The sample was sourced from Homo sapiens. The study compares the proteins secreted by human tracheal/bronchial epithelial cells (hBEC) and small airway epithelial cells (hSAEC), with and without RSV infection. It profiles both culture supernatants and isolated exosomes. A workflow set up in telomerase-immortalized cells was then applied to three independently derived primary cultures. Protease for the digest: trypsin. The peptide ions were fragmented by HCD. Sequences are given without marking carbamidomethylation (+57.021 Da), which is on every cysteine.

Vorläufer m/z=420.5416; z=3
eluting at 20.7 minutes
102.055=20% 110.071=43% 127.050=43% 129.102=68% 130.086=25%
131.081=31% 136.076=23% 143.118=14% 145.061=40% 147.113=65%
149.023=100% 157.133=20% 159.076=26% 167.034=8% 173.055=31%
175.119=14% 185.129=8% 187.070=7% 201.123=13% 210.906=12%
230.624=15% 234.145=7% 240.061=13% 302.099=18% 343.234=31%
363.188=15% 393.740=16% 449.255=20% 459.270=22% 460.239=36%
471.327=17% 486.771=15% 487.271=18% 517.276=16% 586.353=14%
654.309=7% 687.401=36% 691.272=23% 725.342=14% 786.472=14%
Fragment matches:
y1 147.113
y3 343.234
y4 471.327
y5 586.353
y6 687.401
y7 786.472
y7++ 393.740
y9++ 486.771
b2 173.055
y1-H2O 129.102
y1-NH3 130.086
y8-H2O++ 449.255
a2 145.061
int N[+0.9840]GE 302.099
imm E 102.055
y9++ M+1 487.271
Top hit: DGN[+0.9840]GEVTDKPVK 0.99
PTMs: deamidation on N3
Theoretical neutral mass: 1258.6041 Da
Error: -0.9 ppm
Bonds covered: 8 of 11
Protein match: Desmoglein-2 (DSG2, Q14126)
Position in protein: 243-254
Organism: Homo sapiens
Measured neutral mass: 1258.603 Da